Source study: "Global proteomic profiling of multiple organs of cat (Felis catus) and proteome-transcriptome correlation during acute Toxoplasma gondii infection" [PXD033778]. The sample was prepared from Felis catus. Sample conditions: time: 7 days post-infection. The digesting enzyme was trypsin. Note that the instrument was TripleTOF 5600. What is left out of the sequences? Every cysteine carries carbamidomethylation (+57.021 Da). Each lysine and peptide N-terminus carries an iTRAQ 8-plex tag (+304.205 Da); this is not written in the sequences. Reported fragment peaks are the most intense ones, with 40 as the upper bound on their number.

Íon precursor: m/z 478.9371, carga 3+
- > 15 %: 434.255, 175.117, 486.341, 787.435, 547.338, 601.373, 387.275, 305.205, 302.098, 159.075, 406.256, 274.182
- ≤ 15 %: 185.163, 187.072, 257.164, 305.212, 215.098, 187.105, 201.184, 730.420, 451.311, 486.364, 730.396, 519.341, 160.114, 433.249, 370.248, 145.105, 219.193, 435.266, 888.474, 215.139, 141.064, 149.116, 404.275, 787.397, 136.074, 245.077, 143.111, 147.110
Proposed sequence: ELTGEDVLVR
Match probability: 0.99
Mods: only the fixed ones; Formula: C55[13C]7H107N16[15N]O21; Error: -9.6 ppm; Cleavages seen: 9 of 9; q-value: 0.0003; Source protein: 26S proteasome non-ATPase regulatory subunit 5 (PSMD5, A0ABI7X074); Residues: 215-224; Precursor neutral mass: 1433.789 Da; Order not shown by the fragments: none
Labelled peaks: y1 at 175.12, internal-GE at 187.07, internal-LT at 215.14, internal-ED at 245.08, y2-NH3 at 257.16, y2 at 274.18, internal-GED at 302.10, tag ion at 305.21, y3-NH3 at 370.25, y3 at 387.28, a1 at 406.26, b1 at 434.26, y4 at 486.34, a2 at 519.34, b2 at 547.34, y5 at 601.37, y6 at 730.42, y7 at 787.44, y8 at 888.47